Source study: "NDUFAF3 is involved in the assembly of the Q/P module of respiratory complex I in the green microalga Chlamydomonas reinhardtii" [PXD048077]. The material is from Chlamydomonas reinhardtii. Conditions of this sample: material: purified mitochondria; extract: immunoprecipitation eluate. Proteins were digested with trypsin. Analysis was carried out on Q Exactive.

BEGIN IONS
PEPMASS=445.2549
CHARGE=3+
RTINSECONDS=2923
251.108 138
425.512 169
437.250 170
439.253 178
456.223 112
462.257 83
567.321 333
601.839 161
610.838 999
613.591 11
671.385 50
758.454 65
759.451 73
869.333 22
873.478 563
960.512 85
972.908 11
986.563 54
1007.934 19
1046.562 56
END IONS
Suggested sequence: ISFIDGDKGILR [near certain, 99%]
Mods: none | Elemental formula: C60H100N16O18 | Precursor mass error: +2.0 ppm | Explained intensity: 77% | From protein: Citrate synthase (CHLRE_03g149100v5, A0A2K3DVJ7) | Residues: 92-103 | Taxon: Chlamydomonas reinhardtii
Fragment assignments: 437.250 is y8++, 439.253 is precursor-H2O+++, 567.321 is y10++, 601.839 is y11-H2O++, 610.838 is y11++, 758.454 is y7, 873.478 is y8, 986.563 is y9, 1046.562 is b10